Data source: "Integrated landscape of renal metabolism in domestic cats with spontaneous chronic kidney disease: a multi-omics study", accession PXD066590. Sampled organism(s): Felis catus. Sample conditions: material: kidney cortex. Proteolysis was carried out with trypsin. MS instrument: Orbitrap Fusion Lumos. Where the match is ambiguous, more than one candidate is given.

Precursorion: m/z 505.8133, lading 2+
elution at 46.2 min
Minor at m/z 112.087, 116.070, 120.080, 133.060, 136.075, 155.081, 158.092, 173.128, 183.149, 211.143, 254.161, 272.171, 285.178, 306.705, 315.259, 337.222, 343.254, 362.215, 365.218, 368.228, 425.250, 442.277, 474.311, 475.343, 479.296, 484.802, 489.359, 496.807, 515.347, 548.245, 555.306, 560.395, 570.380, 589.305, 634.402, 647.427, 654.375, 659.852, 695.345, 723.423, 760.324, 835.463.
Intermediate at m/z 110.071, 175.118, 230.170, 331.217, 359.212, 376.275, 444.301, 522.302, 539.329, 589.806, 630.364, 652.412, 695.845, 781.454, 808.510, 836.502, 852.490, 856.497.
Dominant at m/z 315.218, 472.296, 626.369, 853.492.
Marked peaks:
175.118 → y1
442.277 → y4
539.329 → y5
652.412 → y6
359.212 → b1
472.296 → b2
626.369 → b4
723.423 → b5
836.502 → b6
158.092 → y1-NH3
368.228 → y3-NH3
425.250 → y4-NH3
522.302 → y5-NH3
331.217 → a1
444.301 → a2
808.510 → a6
496.807 → precursor-H2O^2+
155.081 → int. PG
183.149 → int. IP-CO
211.143 → int. IP
365.218 → int. IPGP
112.087 → immonium R-NH3
230.170 → tag ion
Sequence: [TMT6plex]-EIPGPIR, probability 0.99
Calculated monoisotopic mass: 1009.6123 Da
Precursor error: -0.3 ppm
Matched intensity: 53%
Protein: Cubilin (CUBN, A0ABI7YTC7)
Residues: 2054-2060
Species: Felis catus
Measured neutral mass: 1009.612 Da
Order not shown by the fragments: none